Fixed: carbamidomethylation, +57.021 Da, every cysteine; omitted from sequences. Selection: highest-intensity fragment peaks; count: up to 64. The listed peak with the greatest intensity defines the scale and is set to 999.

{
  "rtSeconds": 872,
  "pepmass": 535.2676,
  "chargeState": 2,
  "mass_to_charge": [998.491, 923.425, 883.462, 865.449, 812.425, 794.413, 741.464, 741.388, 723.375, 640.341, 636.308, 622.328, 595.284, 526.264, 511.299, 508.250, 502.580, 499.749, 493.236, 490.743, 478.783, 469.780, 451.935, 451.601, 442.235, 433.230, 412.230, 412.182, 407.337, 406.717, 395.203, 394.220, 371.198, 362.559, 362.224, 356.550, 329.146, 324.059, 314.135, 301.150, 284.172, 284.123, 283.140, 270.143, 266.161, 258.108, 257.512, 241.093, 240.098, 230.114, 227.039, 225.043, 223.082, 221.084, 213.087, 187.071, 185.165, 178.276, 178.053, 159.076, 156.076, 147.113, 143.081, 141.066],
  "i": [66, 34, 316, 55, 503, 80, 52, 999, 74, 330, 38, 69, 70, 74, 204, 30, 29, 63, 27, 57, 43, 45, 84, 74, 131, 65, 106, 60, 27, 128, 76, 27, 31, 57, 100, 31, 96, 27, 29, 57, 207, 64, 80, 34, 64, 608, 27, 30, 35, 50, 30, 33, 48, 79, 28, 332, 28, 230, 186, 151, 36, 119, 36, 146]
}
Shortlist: {"ADAATEVQHK": 0.99}
Mods: none
Chemical formula: C44H72N14O17
Calculated monoisotopic mass: 1068.5200 Da
Intensity explained: 74%
Cleavages seen: 9 of 9
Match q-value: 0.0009
From protein: Centrosomal protein of 170 kDa (CEP170, Q5SW79)
Taxon: Homo sapiens
Precursor neutral mass: 1068.521 Da
Fragment matches:
  143.081 internal AA
  147.113 y1+
  159.076 a2+
  187.071 b2+
  230.114 a3+
  240.098 b3-H2O+
  258.108 b3+
  266.161 y2-H2O+
  284.172 y2+
  301.150 a4+
  329.146 b4+
  371.198 y6++
  394.220 y3-H2O+
  395.203 y3-NH3+
  406.717 y7++
  412.182 b5-H2O+
  412.230 y3+
  433.230 y8-H2O++
  442.235 y8++
  490.743 y9-H2O++
  499.749 y9++
  511.299 y4+
  526.264 p-H2O++
  622.328 y5-H2O+
  640.341 y5+
  723.375 y6-H2O+
  741.388 y6+
  794.413 y7-H2O+
  812.425 y7+
  865.449 y8-H2O+
  883.462 y8+
  923.425 b9+
  998.491 y9+

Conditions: Species listed for the study: Homo sapiens and Mus musculus. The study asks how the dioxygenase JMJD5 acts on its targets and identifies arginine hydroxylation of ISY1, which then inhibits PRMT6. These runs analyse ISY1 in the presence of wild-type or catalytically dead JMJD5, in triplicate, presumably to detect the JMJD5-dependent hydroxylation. Digested with trypsin. Recorded with HCD fragmentation (instrument: Orbitrap Fusion Lumos).